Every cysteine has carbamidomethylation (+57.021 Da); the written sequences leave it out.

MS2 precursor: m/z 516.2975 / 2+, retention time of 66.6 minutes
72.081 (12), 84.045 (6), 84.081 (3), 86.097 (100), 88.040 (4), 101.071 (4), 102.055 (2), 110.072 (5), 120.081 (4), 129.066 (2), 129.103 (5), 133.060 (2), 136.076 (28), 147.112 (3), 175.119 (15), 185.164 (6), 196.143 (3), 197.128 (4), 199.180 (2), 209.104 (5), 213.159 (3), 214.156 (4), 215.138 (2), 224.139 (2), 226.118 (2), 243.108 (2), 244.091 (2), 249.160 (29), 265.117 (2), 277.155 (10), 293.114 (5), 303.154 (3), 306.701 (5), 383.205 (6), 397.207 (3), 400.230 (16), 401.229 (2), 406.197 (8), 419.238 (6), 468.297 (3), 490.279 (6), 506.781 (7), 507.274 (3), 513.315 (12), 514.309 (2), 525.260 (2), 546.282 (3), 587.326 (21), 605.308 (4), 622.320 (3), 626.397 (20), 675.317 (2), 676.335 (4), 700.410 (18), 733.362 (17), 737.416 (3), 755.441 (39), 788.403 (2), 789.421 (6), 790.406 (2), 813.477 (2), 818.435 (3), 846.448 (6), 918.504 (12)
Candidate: IYEILPQR
ID confidence: confident, 99%
Competing matches: none close
PTMs: none; Molecular formula: C48H78N12O13; Error: -0.7 ppm; Backbone bonds with an ion: 6 of 7; From protein: CXXC-type zinc finger protein 1 (CXXC1, Q9P0U4); Order not fixed by the main ion series: P6-Q7
Annotated peaks:
72.081 12 ?
84.045 6 E-H2O immonium
84.081 3 ?
86.097 100 L/I immonium
88.040 4 ?
101.071 4 Q immonium
102.055 2 E immonium
110.072 5 ?
120.081 4 ?
129.066 2 ?
129.103 5 ?
133.060 2 ?
136.076 28 Y immonium
147.112 3 ?
175.119 15 y1+
185.164 6 ?
196.143 3 ?
197.128 4 ?
199.180 2 ?
209.104 5 ?
213.159 3 ?
214.156 4 ?
215.138 2 ?
224.139 2 ?
226.118 2 internal-PQ
243.108 2 ?
244.091 2 ?
249.160 29 a2+
265.117 2 internal-YE-CO
277.155 10 b2+
293.114 5 internal-YE
303.154 3 ?
306.701 5 ?
383.205 6 y3-NH3+
397.207 3 ?
400.230 16 y3+
401.229 2 ?
406.197 8 b3+
419.238 6 ?
468.297 3 ?
490.279 6 ?
506.781 7 ?
507.274 3 ?
513.315 12 y4+
514.309 2 ?
525.260 2 ?
546.282 3 ?
587.326 21 ?
605.308 4 ?
622.320 3 ?
626.397 20 y5+
675.317 2 ?
676.335 4 ?
700.410 18 ?
733.362 17 ?
737.416 3 ?
755.441 39 y6+
788.403 2 ?
789.421 6 ?
790.406 2 ?
813.477 2 ?
818.435 3 ?
846.448 6 ?
918.504 12 y7+

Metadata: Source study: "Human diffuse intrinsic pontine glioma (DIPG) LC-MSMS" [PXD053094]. The sample is from Homo sapiens. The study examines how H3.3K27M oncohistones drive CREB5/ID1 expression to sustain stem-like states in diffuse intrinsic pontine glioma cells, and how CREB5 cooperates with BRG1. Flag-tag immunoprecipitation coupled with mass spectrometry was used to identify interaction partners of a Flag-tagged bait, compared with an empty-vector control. Conditions of this sample: material: anti-Flag immunoprecipitate from whole-cell lysate; extract: Flag affinity pull-down, SDS-PAGE gel bands. Digest: trypsin. Spectra were acquired by HCD fragmentation; the instrument was Q Exactive HF.